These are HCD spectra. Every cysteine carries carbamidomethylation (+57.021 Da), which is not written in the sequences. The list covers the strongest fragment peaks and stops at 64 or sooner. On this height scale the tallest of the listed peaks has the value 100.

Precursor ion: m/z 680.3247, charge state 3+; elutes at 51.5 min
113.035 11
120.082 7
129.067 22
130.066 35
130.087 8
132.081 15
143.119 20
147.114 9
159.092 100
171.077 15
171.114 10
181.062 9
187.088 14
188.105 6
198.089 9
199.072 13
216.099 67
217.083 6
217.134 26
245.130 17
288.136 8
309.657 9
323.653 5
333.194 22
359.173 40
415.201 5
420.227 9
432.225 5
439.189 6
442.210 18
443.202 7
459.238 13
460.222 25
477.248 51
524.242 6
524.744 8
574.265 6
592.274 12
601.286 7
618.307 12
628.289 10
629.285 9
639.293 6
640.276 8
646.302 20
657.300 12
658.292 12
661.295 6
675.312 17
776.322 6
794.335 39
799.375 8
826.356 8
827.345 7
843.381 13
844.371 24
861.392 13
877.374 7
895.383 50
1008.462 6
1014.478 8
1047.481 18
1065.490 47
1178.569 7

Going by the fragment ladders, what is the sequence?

The precursor at m/z 680.3247 with charge 3+ has a neutral mass of 2037.952 Da.

y series from the C-terminal end, starting value H2O + H+ (19.018):
y1 147.114: +128.096 = K
y2 333.194: +186.080 = W
y3 420.227: +87.033 = S
y4 477.248: +57.021 = G
y5 592.274: +115.026 = D
y7 794.335: +202.061 = a mass that would fit A + M, or D + S
y8 895.383: +101.048 = T
y9 1008.462: +113.079 = L/I
y10 1065.490: +57.028 = G
y11 1178.569: +113.079 = L/I
How far from the last y ion to MH+? 860.39 = a stretch of undetermined residues

With a proton (1.007) as the starting point, the b ladder from the N-terminus reads:
b2 216.099: +215.092 = a mass that would fit N + T, or Q + S
b4 460.222: +244.123 = a mass that would fit F + P, or L/I + M
b5 574.265: +114.043 = N
b6 675.312: +101.047 = T
b7 861.392: +186.080 = W

So far the sequence reads [gap 215.092][gap 244.123]NTWLGLT[gap 202.061]DGSWK, with masses in place of the unread parts. L is written for L/I.

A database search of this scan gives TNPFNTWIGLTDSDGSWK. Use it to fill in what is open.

TN weighs 215.091, for the gap of 215.092.
PF weighs 244.121, for the gap of 244.123.
DS weighs 202.059, for the gap of 202.061.
Calculated mass 2037.943 Da; observed 2037.952 Da.

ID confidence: 0.99
Annotated peaks: y1 (147.114), y2 (333.194), y3 (420.227), y4 (477.248), y5 (592.274), y7 (794.335), y8 (895.383), y9 (1008.462), y10 (1065.490), y11 (1178.569), b2 (216.099), b4 (460.222), b5 (574.265), b6 (675.312), b7 (861.392), y1-NH3 (130.087), y4-H2O (459.238), y6-H2O (661.295), y7-H2O (776.322), y8-H2O (877.374), y8-H2O^2+ (439.189), y10-H2O (1047.481), y10-H2O^2+ (524.242), b2-H2O (198.089), b2-NH3 (199.072), b4-H2O (442.210), b6-H2O (657.300), b6-NH3 (658.292), b7-H2O (843.381), b7-NH3 (844.371), b9-NH3 (1014.478), a2 (188.105), a4 (432.225), internal-IG-CO (143.119), internal-IG (171.114), internal-TD (217.083), internal-PF-CO (217.134), internal-PF (245.130), internal-TW (288.136), internal-NPF (359.173), internal-PFNTW (646.302), imm F (120.082), imm W (159.092), y10-H2O^2+ iso1 (524.744)